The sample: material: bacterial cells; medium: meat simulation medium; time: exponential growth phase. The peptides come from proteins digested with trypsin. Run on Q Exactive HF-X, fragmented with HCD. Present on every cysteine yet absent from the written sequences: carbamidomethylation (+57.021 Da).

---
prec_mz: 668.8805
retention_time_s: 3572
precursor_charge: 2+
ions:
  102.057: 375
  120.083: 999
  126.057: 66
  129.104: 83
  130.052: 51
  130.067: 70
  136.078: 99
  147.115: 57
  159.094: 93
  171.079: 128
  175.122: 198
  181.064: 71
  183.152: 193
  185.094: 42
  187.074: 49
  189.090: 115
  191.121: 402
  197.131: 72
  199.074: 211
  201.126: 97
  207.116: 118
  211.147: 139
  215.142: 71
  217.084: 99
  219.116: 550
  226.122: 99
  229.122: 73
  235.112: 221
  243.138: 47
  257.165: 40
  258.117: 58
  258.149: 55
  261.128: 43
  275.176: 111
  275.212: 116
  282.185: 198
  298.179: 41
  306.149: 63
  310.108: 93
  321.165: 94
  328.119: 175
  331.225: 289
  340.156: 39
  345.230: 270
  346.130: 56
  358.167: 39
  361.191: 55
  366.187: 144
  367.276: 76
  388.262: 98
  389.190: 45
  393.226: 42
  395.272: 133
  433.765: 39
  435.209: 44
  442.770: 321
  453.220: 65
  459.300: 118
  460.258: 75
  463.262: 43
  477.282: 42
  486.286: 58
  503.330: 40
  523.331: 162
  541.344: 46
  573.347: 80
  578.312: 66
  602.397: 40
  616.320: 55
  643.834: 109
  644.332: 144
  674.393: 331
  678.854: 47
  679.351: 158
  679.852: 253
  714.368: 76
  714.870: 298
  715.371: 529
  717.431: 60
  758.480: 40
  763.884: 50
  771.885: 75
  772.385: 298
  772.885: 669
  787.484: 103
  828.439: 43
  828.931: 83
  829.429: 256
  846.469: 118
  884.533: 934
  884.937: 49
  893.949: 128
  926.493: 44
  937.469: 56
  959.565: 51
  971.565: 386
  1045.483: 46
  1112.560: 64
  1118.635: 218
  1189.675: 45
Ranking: {"FAFSPITIDGLR": "fairly confident, 90%"}
PTMs: none; Precursor error: +20.8 ppm; Explained intensity: 38%; Backbone bonds with an ion: 10 of 11; Stretches of unproven order: G10-L11
Peaks accounted for: [(120.083, "imm. F"), (175.122, "y1"), (191.121, "a2"), (219.116, "b2"), (298.179, "internal SPI"), (306.149, "internal AFS"), (345.230, "y3"), (366.187, "b3"), (433.765, "y8-H2O 2+"), (435.209, "b4-H2O"), (442.770, "y8 2+"), (453.220, "b4"), (460.258, "y4"), (477.282, "y9-H2O 2+"), (486.286, "y9 2+"), (573.347, "y5"), (674.393, "y6"), (787.484, "y7"), (884.533, "y8"), (971.565, "y9"), (1118.635, "y10"), (1189.675, "y11")]